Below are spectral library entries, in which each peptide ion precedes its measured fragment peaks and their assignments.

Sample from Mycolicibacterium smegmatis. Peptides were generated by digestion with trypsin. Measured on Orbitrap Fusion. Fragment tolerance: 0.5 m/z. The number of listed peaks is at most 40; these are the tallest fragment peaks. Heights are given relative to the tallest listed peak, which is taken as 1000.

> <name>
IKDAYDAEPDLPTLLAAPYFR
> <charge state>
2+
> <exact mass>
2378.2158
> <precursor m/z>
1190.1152
# m/e RelativeIntensity label
129.16 1000
582.30 859 y4
1148.75 821 y10
906.49 620 b8
343.21 609
175.13 578 y1
1149.66 541 y10 isotope
357.21 537 b3
1262.78 503
136.11 496 imm Y
724.42 445 y6
1473.84 432 y13
159.13 425
1474.76 422 y13 isotope
200.17 404
1261.77 367 y11
837.51 364 y7
706.45 355 b6 or y6-H2O
478.10 350
653.37 325 y5
185.17 314
244.23 307
591.29 306 b5
130.17 305
242.18 294 b2
272.17 289
777.32 288 b7
506.22 281
583.30 275 y4 isotope
350.24 259
373.17 256
888.22 254
201.02 253
654.34 246
226.20 243
914.73 243
187.10 241
593.28 236
428.28 236 b4
465.24 235
Confidence: high, 99%

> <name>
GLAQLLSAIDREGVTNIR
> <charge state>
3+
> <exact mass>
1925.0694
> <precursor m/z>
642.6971
# m/e RelativeIntensity label
722.58 1000 y13++
779.19 947 y14++
666.03 668 y12++
143.14 388 a2
843.30 366 y15++
472.92 309 y8++
622.56 307 y11++
879.14 304
171.06 237 b2
723.54 209
186.10 208
200.13 187
834.57 181
175.07 170 y1
844.01 164
666.95 160
878.51 158 y16++
556.58 150
214.15 130 a3
774.42 129
242.15 126 b3
957.57 109
211.21 109
713.53 107 y13-H2O++
780.11 106
199.14 103
958.60 96
586.87 85 y10++
1071.60 83
503.35 82 y4
158.99 80
623.60 78
888.60 78
370.11 77 b4
438.22 77
327.11 74
402.41 71 y3
887.52 70
661.76 68
657.31 67
Confidence: high, 99%

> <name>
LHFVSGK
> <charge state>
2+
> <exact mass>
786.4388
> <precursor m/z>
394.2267
# m/e RelativeIntensity label
129.15 1000 y1-H2O
291.17 722 y3
251.14 669 b2
337.81 458 y6++
234.18 392
166.09 377
537.33 363 y5
147.12 357 y1
285.15 347
130.11 320
223.15 301 a2
204.14 291 y2
257.18 250
390.26 243 y4
219.20 210
178.16 209
398.22 192 b3
366.24 165
302.00 163
218.16 145
186.16 128 y2-H2O
247.15 123
143.12 111
175.17 109
187.12 91
185.18 82
235.24 81
231.10 80
157.09 80
384.25 76
205.14 76
538.31 73 y5 isotope
292.18 65
674.35 59 y6
391.18 56 y4 isotope
215.18 54
171.08 51
159.16 51
402.26 48
632.28 48
Confidence: high, 99%

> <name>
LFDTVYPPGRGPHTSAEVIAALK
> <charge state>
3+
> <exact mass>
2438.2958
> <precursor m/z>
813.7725
# m/e RelativeIntensity label
851.19 1000 y17++
932.81 425 y18++
185.17 371
948.55 350
933.49 312 b8
721.46 303
233.20 297 a2
852.09 292
594.19 290
475.00 284
802.84 266 y16++
527.29 227
213.17 226
792.44 221
129.18 219 y1-H2O
175.14 208
261.13 187 b2
1090.55 185 b21++ or y21++
675.55 180
312.53 178
147.04 177 y1
625.73 177
686.14 177
346.17 172
169.10 171
650.51 170
376.24 169 b3
982.38 169 y19++
477.22 167 b4
1052.42 166
361.27 151
260.12 146 y2
842.27 146
331.31 144 y3
618.42 142
767.53 142
548.31 141 a5
544.29 141
732.17 140
983.24 139
Confidence: high, 99%

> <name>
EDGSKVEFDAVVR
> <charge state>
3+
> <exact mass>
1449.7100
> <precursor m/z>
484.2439
# m/e RelativeIntensity label
444.31 1000 y4
129.10 804
559.27 773 y5
373.26 740 y3
274.19 669 y2
175.10 523 y1
752.46 419
706.34 368 y6
598.31 310 b6-H2O
120.22 299
199.12 267
835.45 265 y7
181.11 259
934.47 258 y8
445.24 257 y4 isotope
727.26 255
257.17 253 y2-NH3
580.29 235 b11-H2O++
227.04 233 b2-H2O
187.17 230 y3++
770.43 220
552.31 212
560.35 203 y5 isotope
669.38 200
263.00 194
452.17 181
609.10 174
551.26 173
142.17 172
217.10 172 a2
171.13 162
374.26 151 y3 isotope
753.44 148
592.25 147
707.40 145 y6 isotope
434.86 145
652.62 140
481.15 136
216.11 133
231.21 130
Confidence: high, 99%